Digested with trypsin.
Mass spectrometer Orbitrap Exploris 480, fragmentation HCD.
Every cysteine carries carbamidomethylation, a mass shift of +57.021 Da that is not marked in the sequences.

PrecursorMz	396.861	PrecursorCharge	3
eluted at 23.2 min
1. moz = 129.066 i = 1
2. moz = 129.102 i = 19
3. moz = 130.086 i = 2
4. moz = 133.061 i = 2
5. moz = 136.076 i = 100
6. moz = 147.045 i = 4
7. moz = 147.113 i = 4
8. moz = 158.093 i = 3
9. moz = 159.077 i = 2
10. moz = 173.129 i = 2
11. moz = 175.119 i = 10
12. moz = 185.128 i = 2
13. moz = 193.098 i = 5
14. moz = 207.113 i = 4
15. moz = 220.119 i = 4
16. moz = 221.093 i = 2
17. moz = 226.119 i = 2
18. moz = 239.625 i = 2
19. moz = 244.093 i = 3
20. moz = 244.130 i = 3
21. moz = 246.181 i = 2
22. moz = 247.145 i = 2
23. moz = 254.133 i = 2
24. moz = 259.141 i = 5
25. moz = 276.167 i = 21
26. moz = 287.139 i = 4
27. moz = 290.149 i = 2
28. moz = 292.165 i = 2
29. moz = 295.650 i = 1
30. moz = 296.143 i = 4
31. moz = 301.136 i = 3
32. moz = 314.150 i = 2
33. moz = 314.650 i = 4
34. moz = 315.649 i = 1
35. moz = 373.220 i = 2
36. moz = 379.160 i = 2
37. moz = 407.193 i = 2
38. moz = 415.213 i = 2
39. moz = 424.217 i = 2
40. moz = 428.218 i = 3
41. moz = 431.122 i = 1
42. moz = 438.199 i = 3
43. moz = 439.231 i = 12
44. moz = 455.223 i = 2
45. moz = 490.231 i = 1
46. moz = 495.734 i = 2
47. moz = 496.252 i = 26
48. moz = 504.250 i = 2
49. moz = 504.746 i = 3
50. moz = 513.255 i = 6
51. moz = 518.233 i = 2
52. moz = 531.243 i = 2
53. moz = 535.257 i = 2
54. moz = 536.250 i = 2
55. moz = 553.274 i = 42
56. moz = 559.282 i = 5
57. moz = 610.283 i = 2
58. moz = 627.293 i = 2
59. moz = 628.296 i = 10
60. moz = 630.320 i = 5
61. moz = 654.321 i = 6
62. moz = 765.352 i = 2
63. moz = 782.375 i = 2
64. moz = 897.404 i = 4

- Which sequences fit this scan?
  YKDQTGGYTR (confidence 0.99)

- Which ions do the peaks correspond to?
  {"Imm-Y": 136.076, "y5": 553.274, "y4": 496.252, "y2": 276.167, "y3": 439.231, "y1": 175.119, "y9++": 513.255, "y6": 654.321, "internal GY-CO": 193.098, "y2-NH3": 259.141, "y3++": 220.119, "y8": 897.404, "internal KD": 244.130, "y9-NH3++": 504.746, "y1-NH3": 158.093, "internal DQ": 244.093, "b2": 292.165, "b3": 407.193, "y9-H2O++": 504.250, "y4-H2O++": 239.625, "internal TG": 159.077, "y7-NH3": 765.352, "b4": 535.257, "internal GY": 221.093, "y5-NH3": 536.250, "y7": 782.375, "internal TGGY": 379.160}

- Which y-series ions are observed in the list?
  y1, y2, y3, y4, y5, y6, y7, y8 and y9.